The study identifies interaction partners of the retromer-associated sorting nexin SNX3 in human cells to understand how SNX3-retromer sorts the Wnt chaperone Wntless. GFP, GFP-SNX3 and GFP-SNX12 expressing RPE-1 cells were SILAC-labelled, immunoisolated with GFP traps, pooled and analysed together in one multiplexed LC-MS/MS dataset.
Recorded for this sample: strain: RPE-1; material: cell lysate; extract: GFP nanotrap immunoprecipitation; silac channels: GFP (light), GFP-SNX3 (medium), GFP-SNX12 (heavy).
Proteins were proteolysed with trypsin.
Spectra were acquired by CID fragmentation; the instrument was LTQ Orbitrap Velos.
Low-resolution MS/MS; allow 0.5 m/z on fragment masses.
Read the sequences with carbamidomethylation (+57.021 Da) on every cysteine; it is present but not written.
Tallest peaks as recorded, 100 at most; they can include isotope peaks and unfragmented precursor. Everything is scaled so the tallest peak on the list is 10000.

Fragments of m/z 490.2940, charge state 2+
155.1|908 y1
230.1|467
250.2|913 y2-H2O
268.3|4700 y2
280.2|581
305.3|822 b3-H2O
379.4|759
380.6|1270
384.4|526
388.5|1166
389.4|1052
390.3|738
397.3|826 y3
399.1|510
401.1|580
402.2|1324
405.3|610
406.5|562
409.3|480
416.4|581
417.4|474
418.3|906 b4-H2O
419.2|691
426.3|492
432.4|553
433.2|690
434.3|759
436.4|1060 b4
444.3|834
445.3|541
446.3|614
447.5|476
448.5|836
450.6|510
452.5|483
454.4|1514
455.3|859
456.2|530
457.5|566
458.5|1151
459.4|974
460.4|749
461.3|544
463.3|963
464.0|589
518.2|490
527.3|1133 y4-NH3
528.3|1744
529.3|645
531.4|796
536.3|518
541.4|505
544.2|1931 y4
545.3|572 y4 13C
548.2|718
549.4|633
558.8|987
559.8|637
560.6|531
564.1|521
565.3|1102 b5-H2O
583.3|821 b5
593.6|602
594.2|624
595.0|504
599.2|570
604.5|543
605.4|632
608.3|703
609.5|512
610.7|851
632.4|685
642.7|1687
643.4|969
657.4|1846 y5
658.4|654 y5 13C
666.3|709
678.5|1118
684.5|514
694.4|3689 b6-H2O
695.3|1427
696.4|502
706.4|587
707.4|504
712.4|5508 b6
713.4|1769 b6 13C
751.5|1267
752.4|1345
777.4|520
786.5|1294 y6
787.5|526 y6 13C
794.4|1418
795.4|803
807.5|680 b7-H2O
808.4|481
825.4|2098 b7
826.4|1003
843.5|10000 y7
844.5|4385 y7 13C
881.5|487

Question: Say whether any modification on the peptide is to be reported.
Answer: Yes - a heavy SILAC label on K1 and a heavy SILAC label on K8.

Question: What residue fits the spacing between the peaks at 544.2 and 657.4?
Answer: For a gap of 113.2, the match is leucine or isoleucine (L/I), with residue mass 113.1.

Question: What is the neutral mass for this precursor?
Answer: Computed: 978.573 Da. Method: (m/z − 1.00728) × 2.

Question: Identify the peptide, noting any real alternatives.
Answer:
#1 K(+8.01)GEIFELK(+8.01) [0.99]